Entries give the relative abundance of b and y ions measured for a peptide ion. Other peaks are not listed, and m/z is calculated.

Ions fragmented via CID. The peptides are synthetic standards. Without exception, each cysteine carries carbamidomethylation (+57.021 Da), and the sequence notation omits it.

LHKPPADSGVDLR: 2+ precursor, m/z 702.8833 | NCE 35
(251.150,255) "b2";
(288.203,125) "y2";
(323.680,1) "y6(2+)";
(379.245,138) "b3";
(380.211,20) "b7(2+)";
(381.193,7) "y7(2+)";
(403.230,4) "y3";
(423.727,1) "b8(2+)";
(452.238,1) "b9(2+)";
(465.238,3) "y9(2+)";
(476.298,10) "b4";
(502.298,15) "y4";
(513.764,91) "y10(2+)";
(559.285,4) "b11(2+)";
(559.320,4) "y5";
(573.351,3) "b5";
(577.812,307) "y11(2+)";
(644.388,8) "b6";
(646.341,110) "y12(2+)";
(646.352,110) "y6";
(759.415,54) "b7";
(761.379,8) "y7";
(832.416,8) "y8";
(846.447,2) "b8";
(903.468,2) "b9";
(929.469,42) "y9";
(1002.537,2) "b10";
(1026.521,999) "y10";
(1117.564,139) "b11";
(1154.616,99) "y11";
(1230.648,4) "b12"

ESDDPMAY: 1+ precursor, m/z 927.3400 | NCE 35
(332.109,1) "b3";
(384.159,3) "y3";
(447.136,10) "b4";
(481.212,196) "y4";
(544.189,15) "b5";
(596.238,19) "y5";
(675.229,159) "b6";
(711.265,12) "y6";
(746.266,999) "b7";
(798.297,3) "y7"

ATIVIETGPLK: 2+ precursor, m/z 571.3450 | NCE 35
(173.092,50) "b2";
(258.163,63) "y5(2+)";
(260.197,163) "y2";
(286.176,204) "b3";
(357.250,408) "y3";
(379.226,5) "y7(2+)";
(385.245,399) "b4";
(414.271,497) "y4";
(428.761,8) "y8(2+)";
(485.303,618) "y9(2+)";
(498.329,389) "b5";
(515.319,432) "y5";
(627.371,191) "b6";
(644.361,765) "y6";
(728.419,442) "b7";
(757.445,999) "y7";
(785.440,147) "b8";
(856.514,570) "y8";
(882.493,36) "b9";
(969.598,182) "y9";
(995.577,400) "b10"

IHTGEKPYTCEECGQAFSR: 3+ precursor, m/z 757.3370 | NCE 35
(251.150,349) "b2";
(262.151,59) "y2";
(333.682,4) "b6(2+)";
(352.198,42) "b3";
(382.208,3) "b7(2+)";
(409.219,123) "y3";
(413.187,29) "y7(2+)";
(463.740,12) "b8(2+)";
(477.709,21) "y8(2+)";
(480.257,133) "y4";
(514.264,10) "b9(2+)";
(538.262,42) "b5";
(542.230,10) "y9(2+)";
(594.279,38) "b10(2+)";
(608.315,65) "y5";
(622.245,59) "y10(2+)";
(658.801,136) "b11(2+)";
(665.337,238) "y6";
(666.357,139) "b6";
(672.769,39) "y11(2+)";
(723.322,290) "b12(2+)";
(763.410,5) "b7";
(803.337,251) "b13(2+)";
(825.367,264) "y7";
(831.848,56) "b14(2+)";
(895.877,116) "b15(2+)";
(926.473,30) "b8";
(954.410,198) "y8";
(959.907,999) "y16(2+)";
(1004.930,142) "b17(2+)";
(1027.521,41) "b9";
(1048.446,51) "b18(2+)";
(1083.452,83) "y9";
(1187.551,8) "b10";
(1243.483,51) "y10";
(1316.594,18) "b11";
(1344.531,25) "y11";
(1445.637,7) "b12";
(1507.594,1) "y12";
(1604.647,54) "y13";
(1605.667,36) "b13"

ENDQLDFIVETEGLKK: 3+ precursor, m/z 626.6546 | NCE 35
(223.160,1) "y4(2+)";
(244.093,27) "b2";
(275.208,2) "y2";
(338.205,7) "y6(2+)";
(359.120,5) "b3";
(388.292,1) "y3";
(402.727,24) "y7(2+)";
(445.313,6) "y4";
(452.261,115) "y8(2+)";
(487.178,2) "b4";
(508.803,50) "y9(2+)";
(574.356,3) "y5";
(582.337,240) "y10(2+)";
(600.262,9) "b5";
(639.851,754) "y11(2+)";
(675.404,5) "y6";
(696.393,999) "y12(2+)";
(715.289,1) "b6";
(760.422,237) "y13(2+)";
(804.446,6) "y7";
(817.935,340) "y14(2+)";
(862.358,2) "b7";
(866.425,5) "b15(2+)";
(874.957,12) "y15(2+)";
(903.515,7) "y8";
(975.442,2) "b8";
(1016.599,1) "y9";
(1163.667,1) "y10";
(1603.749,1) "b14"

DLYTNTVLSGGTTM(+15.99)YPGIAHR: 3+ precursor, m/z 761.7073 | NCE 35
(229.118,108) "b2";
(277.164,4) "y5(2+)";
(312.178,22) "y2";
(325.690,50) "y6(2+)";
(383.215,62) "y3";
(392.182,218) "b3";
(407.222,45) "y7(2+)";
(480.740,30) "y8(2+)";
(493.229,163) "b4";
(496.299,9) "y4";
(531.263,33) "y9(2+)";
(553.320,28) "y5";
(581.787,53) "y10(2+)";
(607.272,62) "b5";
(638.809,401) "y12(2+)";
(650.373,129) "y6";
(682.325,684) "y13(2+)";
(708.320,163) "b6";
(738.867,999) "y14(2+)";
(788.401,672) "y15(2+)";
(807.388,141) "b7";
(813.437,36) "y7";
(838.925,644) "y16(2+)";
(920.472,106) "b8";
(960.472,16) "y8";
(1007.504,90) "b9";
(1055.001,5) "b20(2+)";
(1061.520,17) "y9";
(1064.526,18) "b10";
(1121.547,18) "b11";
(1219.589,4) "y11";
(1222.595,9) "b12";
(1276.610,4) "y12";
(1323.643,3) "b13";
(1363.642,4) "y13";
(1470.678,11) "b14";
(1476.726,1) "y14";
(1633.741,7) "b15"

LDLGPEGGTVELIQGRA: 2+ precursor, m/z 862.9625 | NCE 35
(246.156,3) "y2";
(303.178,143) "y3";
(342.202,33) "b3";
(399.224,30) "b4";
(431.236,470) "y4";
(443.261,4) "y8(2+)";
(496.277,10) "b5";
(522.296,7) "y10(2+)";
(544.320,351) "y5";
(615.328,13) "y12(2+)";
(625.319,107) "b6";
(657.404,335) "y6";
(663.854,780) "y13(2+)";
(682.341,66) "b7";
(692.365,471) "y14(2+)";
(748.907,999) "y15(2+)";
(786.447,584) "y7";
(806.420,79) "y16(2+)";
(818.439,359) "b16(2+)";
(840.410,166) "b9";
(885.515,282) "y8";
(939.478,128) "b10";
(986.563,185) "y9";
(1043.584,311) "y10";
(1068.521,122) "b11";
(1100.606,580) "y11";
(1181.605,153) "b12";
(1229.648,46) "y12";
(1294.689,225) "b13";
(1326.701,260) "y13";
(1383.723,125) "y14";
(1422.747,143) "b14";
(1479.769,10) "b15";
(1496.807,10) "y15";
(1611.834,1) "y16"

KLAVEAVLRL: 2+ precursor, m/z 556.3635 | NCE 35
(242.186,70) "b2";
(271.171,12) "b5(2+)";
(286.200,1) "y5(2+)";
(288.203,58) "y2";
(306.689,1) "b6(2+)";
(313.223,48) "b3";
(350.721,2) "y6(2+)";
(356.224,6) "b7(2+)";
(400.255,13) "y7(2+)";
(401.287,98) "y3";
(412.292,118) "b4";
(435.774,4) "y8(2+)";
(490.816,802) "b9(2+)";
(500.355,456) "y4";
(541.334,87) "b5";
(571.393,283) "y5";
(612.372,42) "b6";
(700.435,556) "y6";
(711.440,67) "b7";
(799.504,314) "y7";
(824.524,55) "b8";
(870.541,999) "y8";
(980.625,24) "b9";
(983.625,529) "y9"

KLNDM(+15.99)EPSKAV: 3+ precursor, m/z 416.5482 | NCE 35
(118.086,4) "y1";
(159.113,1) "y3(2+)";
(178.618,1) "b3(2+)";
(189.123,23) "y2";
(236.132,2) "b4(2+)";
(242.186,58) "b2";
(251.155,533) "y5(2+)";
(309.649,164) "b5(2+)";
(315.676,10) "y6(2+)";
(317.218,16) "y3";
(356.229,109) "b3";
(374.171,972) "b6(2+)";
(389.194,195) "y7(2+)";
(404.250,275) "y4";
(422.697,8) "b7(2+)";
(446.708,30) "y8(2+)";
(466.213,12) "b8(2+)";
(471.256,74) "b4";
(501.303,999) "y5";
(503.729,37) "y9(2+)";
(530.261,117) "b9(2+)";
(560.271,9) "y10(2+)";
(565.779,418) "b10(2+)";
(618.292,95) "b5";
(630.346,62) "y6";
(747.334,195) "b6";
(931.419,7) "b8"

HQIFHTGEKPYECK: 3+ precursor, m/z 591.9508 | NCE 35
(190.108,2) "b3(2+)";
(218.597,11) "y3(2+)";
(266.125,197) "b2";
(300.128,15) "y4(2+)";
(307.143,443) "y2";
(332.172,54) "b5(2+)";
(348.655,23) "y5(2+)";
(379.209,60) "b3";
(382.696,130) "b6(2+)";
(411.206,43) "b7(2+)";
(412.702,64) "y6(2+)";
(436.186,38) "y3";
(475.728,167) "b8(2+)";
(477.223,50) "y7(2+)";
(505.734,90) "y8(2+)";
(526.277,124) "b4";
(539.775,468) "b9(2+)";
(556.258,782) "y9(2+)";
(588.301,2) "b10(2+)";
(599.249,55) "y4";
(624.788,58) "y10(2+)";
(663.336,175) "b5";
(669.833,21) "b11(2+)";
(696.302,613) "y5";
(698.322,285) "y11(2+)";
(734.354,828) "b12(2+)";
(754.864,999) "y12(2+)";
(764.384,53) "b6";
(814.370,246) "b13(2+)";
(818.893,770) "y13(2+)";
(821.405,48) "b7";
(824.397,153) "y6";
(950.448,105) "b8";
(953.440,29) "y7";
(1010.461,145) "y8";
(1078.543,28) "b9";
(1111.509,67) "y9"

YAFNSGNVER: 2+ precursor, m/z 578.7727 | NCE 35
(175.119,89) "y1";
(235.108,548) "b2";
(304.162,262) "y2";
(331.167,8) "y6(2+)";
(382.176,210) "b3";
(388.188,11) "y7(2+)";
(403.230,151) "y3";
(461.723,946) "y8(2+)";
(496.219,193) "b4";
(497.241,117) "y9(2+)";
(517.273,131) "y4";
(574.294,229) "y5";
(583.251,7) "b5";
(640.273,18) "b6";
(661.326,853) "y6";
(754.315,22) "b7";
(775.369,945) "y7";
(853.384,67) "b8";
(922.438,999) "y8";
(982.427,50) "b9";
(993.475,98) "y9"

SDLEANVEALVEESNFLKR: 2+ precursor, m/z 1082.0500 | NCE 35
(303.214,2) "y2";
(316.150,5) "b3";
(416.298,30) "y3";
(445.193,22) "b4";
(516.230,43) "b5";
(561.301,7) "y9(2+)";
(563.366,46) "y4";
(617.843,2) "y10(2+)";
(630.273,35) "b6";
(653.362,12) "y11(2+)";
(677.409,63) "y5";
(717.883,25) "y12(2+)";
(729.341,143) "b7";
(764.441,314) "y6";
(767.417,31) "y13(2+)";
(824.439,110) "y14(2+)";
(858.384,54) "b8";
(859.957,258) "y15(2+)";
(893.484,400) "y7";
(924.479,125) "y16(2+)";
(929.421,108) "b9";
(981.021,618) "y17(2+)";
(1022.527,935) "y8";
(1038.534,28) "y18(2+)";
(1042.505,180) "b10";
(1121.595,833) "y9";
(1141.573,98) "b11";
(1234.679,563) "y10";
(1270.616,50) "b12";
(1305.716,687) "y11";
(1399.659,48) "b13";
(1434.759,999) "y12";
(1486.691,9) "b14";
(1533.827,238) "y13";
(1600.734,11) "b15";
(1647.870,174) "y14";
(1718.907,85) "y15";
(1747.802,40) "b16";
(1847.950,13) "y16";
(1860.886,32) "b17";
(1988.981,22) "b18"

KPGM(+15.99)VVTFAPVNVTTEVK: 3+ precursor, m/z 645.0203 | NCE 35
(226.155,27) "b2";
(246.181,28) "y2";
(265.144,4) "b5(2+)";
(283.176,8) "b3";
(289.163,6) "y5(2+)";
(338.697,14) "y6(2+)";
(365.202,19) "b7(2+)";
(375.224,29) "y3";
(430.212,37) "b4";
(438.736,31) "b8(2+)";
(445.253,23) "y8(2+)";
(474.255,162) "b9(2+)";
(476.271,119) "y4";
(493.779,999) "y9(2+)";
(522.781,82) "b10(2+)";
(529.280,204) "b5";
(529.298,204) "y10(2+)";
(572.315,211) "b11(2+)";
(577.319,330) "y5";
(628.349,173) "b6";
(676.388,160) "y6";
(678.871,179) "b13(2+)";
(729.395,136) "b14(2+)";
(729.396,136) "b7";
(752.424,40) "y14(2+)";
(790.430,379) "y7";
(825.942,93) "y15(2+)";
(844.440,155) "b16(2+)";
(854.453,47) "y16(2+)";
(876.465,182) "b8";
(889.499,99) "y8";
(893.974,299) "b17(2+)";
(902.979,105) "y17(2+)";
(947.502,500) "b9";
(986.552,691) "y9";
(1044.555,13) "b10";
(1057.589,53) "y10";
(1143.623,48) "b11";
(1204.657,17) "y11";
(1305.705,4) "y12";
(1650.877,1) "y15"